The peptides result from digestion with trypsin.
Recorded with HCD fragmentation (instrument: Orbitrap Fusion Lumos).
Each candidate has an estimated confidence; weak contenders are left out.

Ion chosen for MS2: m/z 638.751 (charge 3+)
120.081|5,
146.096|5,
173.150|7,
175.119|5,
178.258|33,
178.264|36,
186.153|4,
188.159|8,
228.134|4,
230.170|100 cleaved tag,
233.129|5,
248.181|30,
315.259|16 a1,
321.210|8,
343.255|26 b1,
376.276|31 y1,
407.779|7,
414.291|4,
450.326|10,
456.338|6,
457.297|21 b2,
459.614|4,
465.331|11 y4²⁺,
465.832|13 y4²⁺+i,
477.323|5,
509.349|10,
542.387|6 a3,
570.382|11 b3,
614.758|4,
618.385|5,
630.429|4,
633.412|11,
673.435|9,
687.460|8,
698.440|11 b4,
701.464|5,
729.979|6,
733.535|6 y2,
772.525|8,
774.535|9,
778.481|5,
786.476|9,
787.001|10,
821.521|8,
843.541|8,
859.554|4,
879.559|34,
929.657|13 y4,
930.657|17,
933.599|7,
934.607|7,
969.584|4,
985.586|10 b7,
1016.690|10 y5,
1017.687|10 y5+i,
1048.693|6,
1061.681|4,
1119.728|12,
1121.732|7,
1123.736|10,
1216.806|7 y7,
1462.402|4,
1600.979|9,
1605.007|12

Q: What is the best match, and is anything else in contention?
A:
1) (tmt)-LNIQSLSPVK(tmt)K(tmt)	0.99

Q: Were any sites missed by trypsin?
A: 1 missed: after K10.

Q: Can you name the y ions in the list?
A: y1, y2, y4, y5 and y7.

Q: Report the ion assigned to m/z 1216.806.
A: Ion: y7. m/z: 1216.806. Corresponds to the last 7 residues (SLSPVKK), charge 1+.